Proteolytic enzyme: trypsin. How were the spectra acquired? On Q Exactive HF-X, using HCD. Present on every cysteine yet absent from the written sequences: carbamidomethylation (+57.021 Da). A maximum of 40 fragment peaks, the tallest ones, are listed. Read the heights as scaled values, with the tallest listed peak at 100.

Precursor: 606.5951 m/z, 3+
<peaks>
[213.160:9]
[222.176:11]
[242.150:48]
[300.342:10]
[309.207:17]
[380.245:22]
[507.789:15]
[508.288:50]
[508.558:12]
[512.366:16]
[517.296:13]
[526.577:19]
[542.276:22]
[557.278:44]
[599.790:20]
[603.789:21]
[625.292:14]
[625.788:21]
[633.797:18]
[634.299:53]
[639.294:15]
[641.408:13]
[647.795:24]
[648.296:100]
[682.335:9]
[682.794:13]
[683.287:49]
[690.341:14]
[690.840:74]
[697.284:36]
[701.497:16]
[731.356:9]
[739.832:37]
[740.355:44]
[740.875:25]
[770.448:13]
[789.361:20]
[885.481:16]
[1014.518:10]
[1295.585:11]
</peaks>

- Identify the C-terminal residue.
  K = lysine.

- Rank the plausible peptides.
  AAVLS[Phospho]DS[Phospho]EDEEK[Label:2H(4)]ASAK[Label:2H(4)]
Estimated confidence: 0.99

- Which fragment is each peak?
  222.18 = y2, 309.21 = y3, 380.25 = y4, 512.37 = y5, 641.41 = y6, 770.45 = y7, 885.48 = y8, 1014.52 = y9, 242.15 = b3, 542.28 = y10-H3PO4++, 599.79 = y11-H3PO4++, 683.29 = y12-H3PO4++, 739.83 = y13-H3PO4++, 789.36 = y14-H3PO4++

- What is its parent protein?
  Protein IWS1 homolog (IWS1, Q96ST2), residues 394 to 409.

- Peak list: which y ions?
  y2, y3, y4, y5, y6, y7, y8 and y9.